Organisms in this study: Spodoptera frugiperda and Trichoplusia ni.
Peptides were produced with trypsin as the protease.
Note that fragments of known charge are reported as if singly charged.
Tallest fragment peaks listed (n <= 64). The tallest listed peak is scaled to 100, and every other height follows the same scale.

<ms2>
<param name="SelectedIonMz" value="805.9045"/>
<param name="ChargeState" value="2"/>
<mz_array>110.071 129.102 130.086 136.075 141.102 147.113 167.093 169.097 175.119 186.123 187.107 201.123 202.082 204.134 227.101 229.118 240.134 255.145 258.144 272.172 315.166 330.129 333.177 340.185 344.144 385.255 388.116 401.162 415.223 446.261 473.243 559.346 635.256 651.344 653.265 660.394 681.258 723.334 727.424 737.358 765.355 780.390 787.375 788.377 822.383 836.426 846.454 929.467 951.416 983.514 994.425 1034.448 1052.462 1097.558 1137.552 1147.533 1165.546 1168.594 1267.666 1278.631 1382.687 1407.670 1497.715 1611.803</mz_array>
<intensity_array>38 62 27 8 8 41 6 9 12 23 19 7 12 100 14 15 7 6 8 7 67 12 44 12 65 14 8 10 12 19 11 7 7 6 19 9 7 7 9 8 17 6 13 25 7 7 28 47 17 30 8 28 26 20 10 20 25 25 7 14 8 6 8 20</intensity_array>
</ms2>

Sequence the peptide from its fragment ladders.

The precursor sits at m/z 805.9045 with charge 2+, so the neutral mass is 1609.794 Da.

y series, read from the C-terminus, beginning at water plus a proton (19.018):
y1 147.113: +128.095 = K
y2 204.134: +57.021 = G
y3 333.177: +129.043 = E
y4 446.261: +113.084 = L/I
y5 559.346: +113.085 = L/I
y6 660.394: +101.048 = T
y? 846.454: +186.060 = a gap, perhaps W, or A + D, or E + G
y? 983.514: +137.060 = H
y? 1097.558: +114.044 = N
y? 1168.594: +71.036 = A
y? 1267.666: +99.072 = V
y? 1382.687: +115.021 = D
y? 1497.715: +115.028 = D
Last y -> MH+ (whole peptide): 113.09 = L/I

b ions: N-terminus first, starting mass one proton (1.007):
b2 229.118: +228.111 = a gap, perhaps D + L/I, or E + V, or M + P
b3 344.144: +115.026 = D
b? 765.355: +421.211 = unidentified residues
b? 951.416: +186.061 = a gap, perhaps W, or A + D, or E + G
b? 1052.462: +101.046 = T
b? 1165.546: +113.084 = L/I
b? 1278.631: +113.085 = L/I
b? 1407.670: +129.039 = E
The last b ion falls 185.12 short of MH+ minus water, which corresponds to a gap, perhaps G + K

These steps get as far as LDDVANH[186.061 Da]TLLEGK, leaving the gaps open. I and L are not distinguished.

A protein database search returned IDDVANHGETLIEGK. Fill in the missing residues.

186.061: GE, 186.064 by calculation
Peptide mass: 1609.795 Da (calculated).

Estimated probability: 99%
Ion assignments: 110.071 [Imm-H] | 129.102 [y1-H2O] | 130.086 [y1-NH3] | 147.113 [y1] | 186.123 [y2-H2O] | 187.107 [y2-NH3] | 201.123 [a2] | 204.134 [y2] | 229.118 [b2] | 315.166 [y3-H2O] | 330.129 [int(DDV)] | 333.177 [y3] | 344.144 [b3] | 415.223 [y8-NH3++] | 446.261 [y4] | 559.346 [y5] | 660.394 [y6] | 737.358 [a7] | 765.355 [b7] | 846.454 [y8] | 951.416 [b9] | 983.514 [y9] | 1034.448 [b10-H2O] | 1052.462 [b10] | 1097.558 [y10] | 1137.552 [a11] | 1147.533 [b11-H2O] | 1165.546 [b11] | 1168.594 [y11] | 1267.666 [y12] | 1278.631 [b12] | 1382.687 [y13] | 1407.670 [b13] | 1497.715 [y14]